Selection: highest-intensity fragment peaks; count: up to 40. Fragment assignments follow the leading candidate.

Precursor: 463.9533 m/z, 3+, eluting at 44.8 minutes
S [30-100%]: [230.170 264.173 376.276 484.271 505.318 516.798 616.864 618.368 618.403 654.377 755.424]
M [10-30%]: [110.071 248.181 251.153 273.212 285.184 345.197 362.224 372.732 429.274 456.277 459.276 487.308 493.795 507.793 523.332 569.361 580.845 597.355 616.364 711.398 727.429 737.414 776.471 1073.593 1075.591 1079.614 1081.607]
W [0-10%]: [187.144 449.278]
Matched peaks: 230.17 (tag ion) | 251.15 (b2^2) | 345.20 (b1) | 376.28 (y1) | 484.27 (b2-17) | 487.31 (y2-18) | 505.32 (y2) | 507.79 (b7^2) | 523.33 (y7^2) | 597.36 (b3-17) | 618.40 (y3) | 654.38 (b4-17) | 755.42 (b5-17) | 776.47 (y5)
Peptide: [TMT6plex]-DRIGTLEK[TMT6plex]
Estimated confidence: 99%
Also possible: none found
PTMs: a TMT 6/10/11-plex tag on the N-terminus and a TMT 6/10/11-plex tag on K8; Chemical formula: C55[13C]8H110N14[15N]2O18; Calculated monoisotopic mass: 1388.8393 Da; Mass error: -0.9 ppm; Bonds covered: 6 of 7; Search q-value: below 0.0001; From protein: Kinectin (Ktn1, Q61595); Neutral mass: 1388.838 Da

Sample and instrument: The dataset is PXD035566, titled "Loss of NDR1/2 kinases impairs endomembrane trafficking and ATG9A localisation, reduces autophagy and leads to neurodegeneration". Organism(s): Mus musculus. Proteins were digested with trypsin. The mass spectrometer used was Orbitrap Eclipse, with HCD as the fragmentation method.